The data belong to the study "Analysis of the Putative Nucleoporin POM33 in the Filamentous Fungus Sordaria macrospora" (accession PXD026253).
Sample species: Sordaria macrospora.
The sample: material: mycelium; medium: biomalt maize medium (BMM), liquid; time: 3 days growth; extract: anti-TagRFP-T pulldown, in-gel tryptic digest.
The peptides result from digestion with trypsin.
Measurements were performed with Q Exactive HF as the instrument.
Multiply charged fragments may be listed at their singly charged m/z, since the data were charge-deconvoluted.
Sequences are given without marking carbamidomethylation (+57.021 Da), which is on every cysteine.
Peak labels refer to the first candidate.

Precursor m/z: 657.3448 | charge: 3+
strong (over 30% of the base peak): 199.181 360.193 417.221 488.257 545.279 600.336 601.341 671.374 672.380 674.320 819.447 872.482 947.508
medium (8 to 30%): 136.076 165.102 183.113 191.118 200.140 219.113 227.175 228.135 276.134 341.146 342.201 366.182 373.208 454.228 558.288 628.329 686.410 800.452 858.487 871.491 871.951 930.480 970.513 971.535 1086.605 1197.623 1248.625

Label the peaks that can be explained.
y4 360.193 | y5 +G 417.221 | y6 +A 488.257 | y7 +G 545.279 | y8 +E 674.320 | y13 1248.625 | y17 2+ 871.951 | b2 +LN 228.135 | b8 970.513 | a2 200.140

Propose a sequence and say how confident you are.
LNPFIHTFLNVEGAGAGGR
Est. probability: 99%

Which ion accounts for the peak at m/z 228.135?
The ion at m/z 228.135 is b2, corresponding to the first 2 residues (LN), charge 1+.

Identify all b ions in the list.
b2 and b8.

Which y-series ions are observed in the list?
y4, y5, y6, y7, y8, y13 and y17.

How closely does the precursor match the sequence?
theoretical_mz=657.3463; error=-2.2 ppm.